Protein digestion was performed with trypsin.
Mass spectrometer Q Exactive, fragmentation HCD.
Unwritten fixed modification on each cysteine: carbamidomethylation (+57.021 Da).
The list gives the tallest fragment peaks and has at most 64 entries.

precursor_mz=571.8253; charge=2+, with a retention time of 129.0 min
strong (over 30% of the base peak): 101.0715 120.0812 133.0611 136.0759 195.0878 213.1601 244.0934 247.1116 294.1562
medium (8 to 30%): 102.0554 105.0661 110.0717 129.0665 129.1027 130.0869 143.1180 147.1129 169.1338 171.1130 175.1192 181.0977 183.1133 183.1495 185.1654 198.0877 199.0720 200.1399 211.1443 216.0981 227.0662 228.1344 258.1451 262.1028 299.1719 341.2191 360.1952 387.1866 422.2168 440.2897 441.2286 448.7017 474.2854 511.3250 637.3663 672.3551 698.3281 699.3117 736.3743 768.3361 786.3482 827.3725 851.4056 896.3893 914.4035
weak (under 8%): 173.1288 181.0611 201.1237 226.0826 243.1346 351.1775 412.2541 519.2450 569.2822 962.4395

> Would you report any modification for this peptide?
No, nothing to report.

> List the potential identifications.
IVQVALSGLEN
ID confidence: 0.99
Also possible: none

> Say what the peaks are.
imm Q at 101.0715, imm E at 102.0554, y1 at 133.0611, a2 at 185.1654, b2 at 213.1601, y2-H2O at 244.0934, internal LSG at 258.1451, y2 at 262.1028, internal QVA at 299.1719, b3 at 341.2191, internal SGLE at 387.1866, internal QVAL at 412.2541, b4 at 440.2897, b5 at 511.3250, y5 at 519.2450